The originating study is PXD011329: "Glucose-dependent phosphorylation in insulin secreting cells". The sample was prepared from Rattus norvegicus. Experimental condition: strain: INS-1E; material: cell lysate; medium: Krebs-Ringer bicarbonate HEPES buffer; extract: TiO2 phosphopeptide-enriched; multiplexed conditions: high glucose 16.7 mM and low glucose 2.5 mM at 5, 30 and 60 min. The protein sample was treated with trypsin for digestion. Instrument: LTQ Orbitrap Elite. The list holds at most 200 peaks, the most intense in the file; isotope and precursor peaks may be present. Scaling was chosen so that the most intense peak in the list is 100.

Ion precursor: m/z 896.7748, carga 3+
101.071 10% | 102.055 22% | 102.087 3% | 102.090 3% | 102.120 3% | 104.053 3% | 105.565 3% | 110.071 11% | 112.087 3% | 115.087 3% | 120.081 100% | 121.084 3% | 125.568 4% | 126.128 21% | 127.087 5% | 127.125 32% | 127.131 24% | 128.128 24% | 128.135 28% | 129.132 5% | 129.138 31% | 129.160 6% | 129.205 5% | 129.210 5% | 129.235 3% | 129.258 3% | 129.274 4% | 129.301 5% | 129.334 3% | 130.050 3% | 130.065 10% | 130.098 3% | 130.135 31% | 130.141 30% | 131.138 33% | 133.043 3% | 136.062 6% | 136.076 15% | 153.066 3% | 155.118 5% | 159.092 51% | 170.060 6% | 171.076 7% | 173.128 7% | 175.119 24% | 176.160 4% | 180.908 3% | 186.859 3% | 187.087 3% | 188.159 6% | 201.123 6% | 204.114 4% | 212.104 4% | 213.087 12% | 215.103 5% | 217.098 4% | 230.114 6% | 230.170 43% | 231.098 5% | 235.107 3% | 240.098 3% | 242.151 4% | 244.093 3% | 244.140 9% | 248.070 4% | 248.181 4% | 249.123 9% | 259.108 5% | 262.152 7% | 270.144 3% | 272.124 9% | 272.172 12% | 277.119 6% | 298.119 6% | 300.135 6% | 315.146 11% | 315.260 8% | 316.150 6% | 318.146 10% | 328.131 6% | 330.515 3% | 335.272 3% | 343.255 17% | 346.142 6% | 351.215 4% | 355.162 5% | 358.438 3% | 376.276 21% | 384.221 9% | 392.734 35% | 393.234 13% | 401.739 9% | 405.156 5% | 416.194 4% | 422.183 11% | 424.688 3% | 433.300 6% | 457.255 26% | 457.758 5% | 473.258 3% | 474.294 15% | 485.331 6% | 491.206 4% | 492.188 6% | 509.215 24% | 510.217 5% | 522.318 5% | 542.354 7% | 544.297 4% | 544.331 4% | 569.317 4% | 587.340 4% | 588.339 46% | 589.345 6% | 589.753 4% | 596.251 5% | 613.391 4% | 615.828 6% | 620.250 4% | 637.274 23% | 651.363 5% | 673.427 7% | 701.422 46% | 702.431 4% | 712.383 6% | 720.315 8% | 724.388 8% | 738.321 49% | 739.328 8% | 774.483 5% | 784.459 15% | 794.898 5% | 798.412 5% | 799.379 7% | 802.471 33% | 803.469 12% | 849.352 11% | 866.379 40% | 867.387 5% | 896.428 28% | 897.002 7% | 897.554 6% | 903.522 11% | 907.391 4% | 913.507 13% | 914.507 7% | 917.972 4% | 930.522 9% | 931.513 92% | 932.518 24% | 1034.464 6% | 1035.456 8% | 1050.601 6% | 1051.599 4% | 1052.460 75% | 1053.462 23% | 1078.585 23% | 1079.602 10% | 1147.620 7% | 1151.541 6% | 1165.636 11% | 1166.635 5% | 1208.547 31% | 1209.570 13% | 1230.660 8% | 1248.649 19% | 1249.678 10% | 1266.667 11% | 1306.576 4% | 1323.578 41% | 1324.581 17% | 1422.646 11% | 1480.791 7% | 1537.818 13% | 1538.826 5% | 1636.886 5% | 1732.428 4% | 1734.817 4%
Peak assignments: 175.119 is y1, 262.152 is y2, 422.183 is y3, 509.215 is y4, 637.274 is y5, 738.321 is y6, 866.379 is y7, 1052.460 is y8, 1208.547 is y10, 1323.578 is y11, 1422.646 is y12, 343.255 is b1, 474.294 is b2, 588.339 is b3, 701.422 is b4, 802.471 is b5, 931.513 is b6, 1078.585 is b7, 1266.667 is b9, 244.140 is y2-H2O, 405.156 is y3-NH3, 491.206 is y4-H2O, 492.188 is y4-NH3, 620.250 is y5-NH3, 720.315 is y6-H2O, 849.352 is y7-NH3, 424.688 is y7-H2O 2+, 784.459 is b5-H2O, 913.507 is b6-H2O, 1248.649 is b9-H2O, 315.260 is a1, 673.427 is a4, 903.522 is a6, 173.128 is int TV-CO, 201.123 is int TV, 212.104 is int QT-H2O, 213.087 is int TE-H2O, 215.103 is int VD, 217.098 is int FS-H2O, 230.114 is int QT, 231.098 is int TE, 235.107 is int FS, 248.070 is int SC[Carbamidomethyl], 249.123 is int EF-CO, 259.108 is int EF-H2O, 272.124 is int VDG, 277.119 is int EF, 315.146 is int WQ, 316.150 is int TVD, 416.194 is int WQT, 101.071 is immonium Q, 102.055 is immonium E, 104.053 is immonium M, 112.087 is immonium R-NH3, 120.081 is immonium F, 133.043 is immonium C(cam), 159.092 is immonium W, 230.170 is intact tag, 126.128 is reporter, 127.125 is reporter, 127.131 is reporter, 128.128 is reporter, 128.135 is reporter, 129.132 is reporter, 129.138 is reporter, 130.135 is reporter, 130.141 is reporter, 131.138 is reporter, 121.084 is immonium F iso1, 510.217 is y4 iso1, 589.345 is b3 iso1, 702.431 is b4 iso1, 739.328 is y6 iso1, 803.469 is b5 iso1, 867.387 is y7 iso1, 914.507 is b6-H2O iso1, 932.518 is b6 iso1, 1053.462 is y8 iso1, 1324.581 is y11 iso1
Proposed peptide: [TMT6plex]-IMNLTEFSTVDGVWQTQSC[Carbamidomethyl]SR
Posterior probability: 99%
PTMs: a TMT 6/10/11-plex tag on the N-terminus and carbamidomethylation on C19
Elemental formula: C112[13C]4H183N30[15N]O38S2
Monoisotopic mass: 2687.2886 Da
Error: +5.2 ppm
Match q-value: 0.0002
Protein: A-kinase anchor protein SPHKAP (Sphkap, P0C6C0)
Residues: 1027-1047
Observed mass: 2687.303 Da
Order taken from the database: S8-T9, G12-V13